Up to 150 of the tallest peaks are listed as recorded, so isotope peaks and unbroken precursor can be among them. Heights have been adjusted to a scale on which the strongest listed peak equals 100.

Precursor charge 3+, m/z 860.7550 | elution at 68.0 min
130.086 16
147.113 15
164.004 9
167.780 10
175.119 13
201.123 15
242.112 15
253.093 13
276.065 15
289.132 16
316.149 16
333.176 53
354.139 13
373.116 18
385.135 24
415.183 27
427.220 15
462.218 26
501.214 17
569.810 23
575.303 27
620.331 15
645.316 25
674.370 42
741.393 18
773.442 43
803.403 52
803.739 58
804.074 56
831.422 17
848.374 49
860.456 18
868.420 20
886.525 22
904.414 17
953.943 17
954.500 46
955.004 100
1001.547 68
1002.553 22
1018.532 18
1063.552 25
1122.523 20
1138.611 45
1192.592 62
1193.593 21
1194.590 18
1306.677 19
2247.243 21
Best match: [Carbamidomethyl]-DPDC[Carbamidomethyl]KPTIDLETHDIVVIEGEK
Confidence: 0.70
Close rivals: anything else (prob. 0.30)
Observed mass: 2579.243 Da
Fragment matches:
130.086: y1-NH3
147.113: y1
242.112: a2
253.093: internal HD
276.065: internal DC[Carbamidomethyl]
289.132: internal C[Carbamidomethyl]K
316.149: y3-NH3
333.176: y3
354.139: internal THD
373.116: internal PDC[Carbamidomethyl]
385.135: b3
427.220: internal PTID
462.218: y4
501.214: internal PDC[Carbamidomethyl]K
569.810: y10^2+
575.303: y5
620.331: y11^2+
674.370: y6
741.393: y13^2+
773.442: y7
803.403: y21^3+
803.739: y21^3+ M+1
804.074: y21^3+ M+2
886.525: y8
904.414: b15^2+
953.943: b16^2+
954.500: y17^2+
955.004: y17^2+ M+1
1001.547: y9
1002.553: y9 M+1
1138.611: y10

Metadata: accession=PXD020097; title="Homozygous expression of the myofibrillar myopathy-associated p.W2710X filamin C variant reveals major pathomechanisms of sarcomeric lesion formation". Species: Mus musculus. The proteins had been digested by trypsin. Acquisition was done on Q Exactive.